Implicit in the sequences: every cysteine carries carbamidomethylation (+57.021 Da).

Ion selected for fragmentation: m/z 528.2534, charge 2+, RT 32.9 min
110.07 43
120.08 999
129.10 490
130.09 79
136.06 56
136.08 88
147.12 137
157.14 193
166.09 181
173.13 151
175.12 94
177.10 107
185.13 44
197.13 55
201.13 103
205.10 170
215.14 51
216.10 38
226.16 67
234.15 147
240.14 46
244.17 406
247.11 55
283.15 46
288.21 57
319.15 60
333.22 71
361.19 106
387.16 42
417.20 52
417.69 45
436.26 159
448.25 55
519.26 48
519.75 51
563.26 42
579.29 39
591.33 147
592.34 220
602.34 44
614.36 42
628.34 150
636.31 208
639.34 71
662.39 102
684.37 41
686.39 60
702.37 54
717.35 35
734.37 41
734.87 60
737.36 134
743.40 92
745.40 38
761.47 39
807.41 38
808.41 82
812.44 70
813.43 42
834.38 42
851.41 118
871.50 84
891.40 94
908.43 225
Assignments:
y1	147.12
y2	234.15
y3	333.22
y4	448.25
y5	579.29
y6	636.31
y7	737.36
y8	851.41
y9	908.43
b2	205.10
b3	319.15
y1-H2O	129.10
y1-NH3	130.09
y8-NH3	834.38
y8-H2O++	417.20
y8-NH3++	417.69
y9-NH3	891.40
a2	177.10
immonium F	120.08
Candidate sequences:
- FGNTGMDVSK, probability 99%
Calculated mass: 1054.4753 Da
Precursor mass error: +16.0 ppm
Cleavages seen: 9 of 9
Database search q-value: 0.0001
Neutral mass: 1054.492 Da
Residues the ladder does not order: none

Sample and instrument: The sample: material: bacterial cells; medium: meat simulation medium; time: exponential growth phase. The sample was digested using trypsin. Fragmentation by HCD; spectra measured on Q Exactive HF-X.